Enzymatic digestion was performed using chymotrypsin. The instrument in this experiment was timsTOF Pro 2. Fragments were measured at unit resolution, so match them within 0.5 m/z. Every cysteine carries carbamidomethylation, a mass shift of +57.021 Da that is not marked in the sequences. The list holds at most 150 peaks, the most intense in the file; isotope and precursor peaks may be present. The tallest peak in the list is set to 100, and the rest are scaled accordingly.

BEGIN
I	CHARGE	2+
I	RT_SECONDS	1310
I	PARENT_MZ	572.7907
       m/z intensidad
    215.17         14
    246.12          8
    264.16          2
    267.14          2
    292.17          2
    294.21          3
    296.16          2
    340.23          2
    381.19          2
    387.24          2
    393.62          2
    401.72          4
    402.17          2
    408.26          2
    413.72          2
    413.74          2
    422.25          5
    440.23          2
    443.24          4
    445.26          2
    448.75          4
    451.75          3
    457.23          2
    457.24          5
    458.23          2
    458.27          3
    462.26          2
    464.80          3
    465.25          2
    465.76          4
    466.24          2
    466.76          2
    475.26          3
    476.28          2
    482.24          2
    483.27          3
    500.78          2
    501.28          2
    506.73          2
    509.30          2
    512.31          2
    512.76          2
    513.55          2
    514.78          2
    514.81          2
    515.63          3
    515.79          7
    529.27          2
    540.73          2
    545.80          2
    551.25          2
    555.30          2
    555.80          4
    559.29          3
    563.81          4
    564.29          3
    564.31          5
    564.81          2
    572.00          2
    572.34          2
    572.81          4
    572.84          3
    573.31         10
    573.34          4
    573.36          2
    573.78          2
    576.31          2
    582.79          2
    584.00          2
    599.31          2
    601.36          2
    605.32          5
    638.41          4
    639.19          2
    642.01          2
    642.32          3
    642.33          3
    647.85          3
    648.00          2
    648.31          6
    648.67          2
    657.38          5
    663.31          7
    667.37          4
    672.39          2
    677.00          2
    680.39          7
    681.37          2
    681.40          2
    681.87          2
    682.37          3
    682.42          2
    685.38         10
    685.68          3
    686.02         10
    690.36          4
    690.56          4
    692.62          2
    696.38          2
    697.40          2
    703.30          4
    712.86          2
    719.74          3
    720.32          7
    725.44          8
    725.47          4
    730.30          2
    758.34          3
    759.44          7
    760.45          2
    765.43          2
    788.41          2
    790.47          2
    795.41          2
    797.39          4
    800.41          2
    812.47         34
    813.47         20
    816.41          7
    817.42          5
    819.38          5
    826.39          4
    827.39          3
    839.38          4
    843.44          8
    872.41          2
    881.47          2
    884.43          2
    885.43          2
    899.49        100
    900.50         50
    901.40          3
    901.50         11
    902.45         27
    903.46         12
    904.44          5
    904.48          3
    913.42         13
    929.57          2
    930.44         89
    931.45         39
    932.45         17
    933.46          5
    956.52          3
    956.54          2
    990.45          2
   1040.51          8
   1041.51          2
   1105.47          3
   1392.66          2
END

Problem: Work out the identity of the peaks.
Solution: [(215.17, "y2 +PV"), (482.24, "y5 +GPL"), (638.41, "y6 +R"), (725.44, "y7 +S"), (812.47, "y8 +S"), (899.49, "y9 +S"), (246.12, "b2 +NM"), (663.31, "b6"), (720.32, "b7 +G"), (817.42, "b8 +P"), (930.44, "b9 +L"), (402.17, "b4-H2O"), (703.30, "b7-NH3"), (800.41, "b8-NH3"), (913.42, "b9-NH3"), (902.45, "a9"), (813.47, "y8 isotope"), (900.50, "y9 isotope"), (931.45, "b9 isotope")]

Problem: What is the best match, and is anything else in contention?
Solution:
  NMSSSRGPLPV (confidence 0.99)

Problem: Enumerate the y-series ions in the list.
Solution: y2, y5, y6, y7, y8 and y9.

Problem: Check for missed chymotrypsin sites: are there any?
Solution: No missed sites.

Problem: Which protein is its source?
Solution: RNA-binding motif protein, X chromosome (RBMX, P38159), residues 139 to 149; the same sequence is also encoded elsewhere (other genes: 1).